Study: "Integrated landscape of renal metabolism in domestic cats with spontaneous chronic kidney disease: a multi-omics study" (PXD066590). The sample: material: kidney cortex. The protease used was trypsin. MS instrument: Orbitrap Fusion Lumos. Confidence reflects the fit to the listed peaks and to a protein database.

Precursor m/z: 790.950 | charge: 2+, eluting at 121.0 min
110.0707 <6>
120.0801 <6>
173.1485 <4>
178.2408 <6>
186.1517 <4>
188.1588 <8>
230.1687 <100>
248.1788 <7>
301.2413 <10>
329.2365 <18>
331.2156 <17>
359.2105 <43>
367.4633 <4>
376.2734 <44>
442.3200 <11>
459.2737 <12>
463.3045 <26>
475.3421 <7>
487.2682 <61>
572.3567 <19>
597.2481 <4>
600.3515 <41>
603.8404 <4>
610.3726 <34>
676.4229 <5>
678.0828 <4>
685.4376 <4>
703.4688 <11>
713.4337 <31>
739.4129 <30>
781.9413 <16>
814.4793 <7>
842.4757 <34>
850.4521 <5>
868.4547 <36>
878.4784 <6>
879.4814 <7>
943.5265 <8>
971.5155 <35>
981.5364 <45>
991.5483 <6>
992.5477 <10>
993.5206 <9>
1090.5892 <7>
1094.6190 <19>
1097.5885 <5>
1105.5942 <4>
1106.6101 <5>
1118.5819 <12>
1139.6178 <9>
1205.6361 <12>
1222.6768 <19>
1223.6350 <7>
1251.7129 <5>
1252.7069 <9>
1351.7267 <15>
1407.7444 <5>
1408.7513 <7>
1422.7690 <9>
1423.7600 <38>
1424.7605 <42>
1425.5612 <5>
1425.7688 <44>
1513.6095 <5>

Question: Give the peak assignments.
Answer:
- y1 +K(tmt), 376.2734
- y2 +S, 463.3045
- y3 +F, 610.3726
- y4 +E, 739.4129
- y5 +E, 868.4547
- y6 +L, 981.5364
- y7 +I, 1094.6190
- y8 +Q, 1222.6768
- b1 +(tmt)-E, 359.2105
- b2 +Q, 487.2682
- b3 +I, 600.3515
- b4 +L, 713.4337
- b5 +E, 842.4757
- b6 +E, 971.5155
- b7 +F, 1118.5819
- y5-H2O, 850.4521
- a1, 331.2156
- a2, 459.2737
- a3, 572.3567
- a4, 685.4376
- a5, 814.4793
- a6, 943.5265
- a7, 1090.5892
- precursor-H2O(2+), 781.9413
- imm(F), 120.0801
- cleaved tag, 230.1687

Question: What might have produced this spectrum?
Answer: (tmt)-EQILEEFSK(tmt) - high

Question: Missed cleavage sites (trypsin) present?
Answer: Zero.